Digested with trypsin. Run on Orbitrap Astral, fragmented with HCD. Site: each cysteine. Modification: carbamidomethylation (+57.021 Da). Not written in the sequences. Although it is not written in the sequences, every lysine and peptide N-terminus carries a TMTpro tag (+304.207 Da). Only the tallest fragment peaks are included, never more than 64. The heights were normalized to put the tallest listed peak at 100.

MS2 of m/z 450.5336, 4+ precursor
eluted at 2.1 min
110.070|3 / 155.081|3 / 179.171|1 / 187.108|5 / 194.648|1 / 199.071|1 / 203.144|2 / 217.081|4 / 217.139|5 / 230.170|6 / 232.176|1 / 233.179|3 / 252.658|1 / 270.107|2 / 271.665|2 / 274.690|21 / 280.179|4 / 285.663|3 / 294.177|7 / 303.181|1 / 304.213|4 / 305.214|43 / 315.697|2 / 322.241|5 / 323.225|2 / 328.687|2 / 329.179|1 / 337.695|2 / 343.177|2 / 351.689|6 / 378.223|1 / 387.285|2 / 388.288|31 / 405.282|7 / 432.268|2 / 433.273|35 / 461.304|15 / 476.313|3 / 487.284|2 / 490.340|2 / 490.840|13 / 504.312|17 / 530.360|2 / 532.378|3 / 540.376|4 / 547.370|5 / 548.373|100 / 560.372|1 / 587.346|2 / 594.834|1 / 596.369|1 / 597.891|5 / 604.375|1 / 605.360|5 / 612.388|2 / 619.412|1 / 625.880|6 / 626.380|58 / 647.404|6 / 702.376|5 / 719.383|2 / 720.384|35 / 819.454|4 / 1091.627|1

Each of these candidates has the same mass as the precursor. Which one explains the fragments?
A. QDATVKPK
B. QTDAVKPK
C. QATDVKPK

The peptide is QATDVKPK (C).

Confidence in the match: 99%
Fragment annotation: 199.071 int(TD-H2O); 217.081 int(TD); 274.690 y2++; 305.214 tag ion; 405.282 a1; 433.273 b1; 476.313 a2; 487.284 b2-NH3; 490.840 y3++; 504.312 b2; 530.360 y2-H2O; 532.378 int(VK); 540.376 y4++; 548.373 y2; 587.346 b3-H2O; 597.891 y5++; 605.360 b3; 626.380 b6++; 647.404 int(DVK); 702.376 b4-H2O; 720.384 b4; 819.454 b5